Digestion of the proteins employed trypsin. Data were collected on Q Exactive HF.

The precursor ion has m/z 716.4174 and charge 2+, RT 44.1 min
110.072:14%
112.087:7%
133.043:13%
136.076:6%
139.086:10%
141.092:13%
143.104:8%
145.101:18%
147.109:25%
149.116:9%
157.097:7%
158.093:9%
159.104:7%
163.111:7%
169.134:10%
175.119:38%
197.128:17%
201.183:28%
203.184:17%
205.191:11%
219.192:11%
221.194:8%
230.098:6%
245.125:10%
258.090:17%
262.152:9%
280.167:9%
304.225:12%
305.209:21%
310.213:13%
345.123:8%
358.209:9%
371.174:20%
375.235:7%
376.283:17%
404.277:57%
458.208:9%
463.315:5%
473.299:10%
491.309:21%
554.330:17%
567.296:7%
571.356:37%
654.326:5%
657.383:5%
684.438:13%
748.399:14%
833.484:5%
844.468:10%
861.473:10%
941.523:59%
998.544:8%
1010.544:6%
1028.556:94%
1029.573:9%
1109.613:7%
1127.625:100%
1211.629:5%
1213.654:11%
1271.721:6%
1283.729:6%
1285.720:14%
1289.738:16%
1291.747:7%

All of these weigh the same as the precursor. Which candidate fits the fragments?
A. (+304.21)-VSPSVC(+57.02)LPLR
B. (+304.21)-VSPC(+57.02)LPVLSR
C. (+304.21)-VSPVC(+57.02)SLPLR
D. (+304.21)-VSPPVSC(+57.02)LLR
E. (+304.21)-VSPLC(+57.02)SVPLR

It is B, (+304.21)-VSPC(+57.02)LPVLSR. b and y ions matched to peaks: 6 for A, 12 for B, 6 for C, 6 for D and 8 for E.

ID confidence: near certain
What each peak is:
y1	175.119
y2	262.152
y3	375.235
y5	571.356
y6	684.438
y7	844.468
y8	941.523
y9	1028.556
b1	404.277
b2	491.309
b4	748.399
b5	861.473
y1-NH3	158.093
y2-NH3	245.125
y3-NH3	358.209
y5-NH3	554.330
y9-H2O	1010.544
b2-H2O	473.299
a1	376.283
a2	463.315
a5	833.484
int. PV-CO	169.134
int. PV	197.128
int. PC(+57.02)-CO	230.098
int. PC(+57.02)	258.090
int. LPV	310.213
int. SPC(+57.02)	345.123
int. PC(+57.02)L	371.174
int. SPC(+57.02)L	458.208
int. PC(+57.02)LPV	567.296
R-NH3 immonium	112.087
C(cam) immonium	133.043